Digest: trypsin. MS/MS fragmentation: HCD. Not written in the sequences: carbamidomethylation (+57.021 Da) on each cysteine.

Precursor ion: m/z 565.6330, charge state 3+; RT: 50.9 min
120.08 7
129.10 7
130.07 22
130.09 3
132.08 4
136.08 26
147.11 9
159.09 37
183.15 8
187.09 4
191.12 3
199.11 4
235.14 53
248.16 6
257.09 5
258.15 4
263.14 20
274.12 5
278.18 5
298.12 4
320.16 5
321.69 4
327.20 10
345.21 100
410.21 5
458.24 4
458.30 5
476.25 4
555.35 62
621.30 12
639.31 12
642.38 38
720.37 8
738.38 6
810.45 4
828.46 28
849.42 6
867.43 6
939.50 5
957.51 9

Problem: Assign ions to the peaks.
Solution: 147.11: y1, 248.16: y2, 345.21: y3, 458.30: y4, 555.35: y5, 278.18: y5 2+, 642.38: y6, 321.69: y6 2+, 828.46: y7, 957.51: y8, 263.14: b2, 410.21: b3, 639.31: b6, 738.38: b7, 867.43: b8, 129.10: y1-H2O, 130.09: y1-NH3, 327.20: y3-H2O, 810.45: y7-H2O, 939.50: y8-H2O, 621.30: b6-H2O, 720.37: b7-H2O, 849.42: b8-H2O, 235.14: a2, 199.11: int(PT), 258.15: int(TGV), 274.12: int(WS), 320.16: int(FAT), 120.08: imm(F), 136.08: imm(Y), 159.09: imm(W)

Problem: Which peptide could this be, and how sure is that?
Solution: YVFATGVQ[Deamidated]WSPIPTK (0.99)

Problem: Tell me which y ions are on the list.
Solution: y1, y2, y3, y4, y5, y6, y7 and y8.

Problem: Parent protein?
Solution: Beta,beta-carotene 15,15'-dioxygenase (BCO1, Q9HAY6), residues 420 to 434.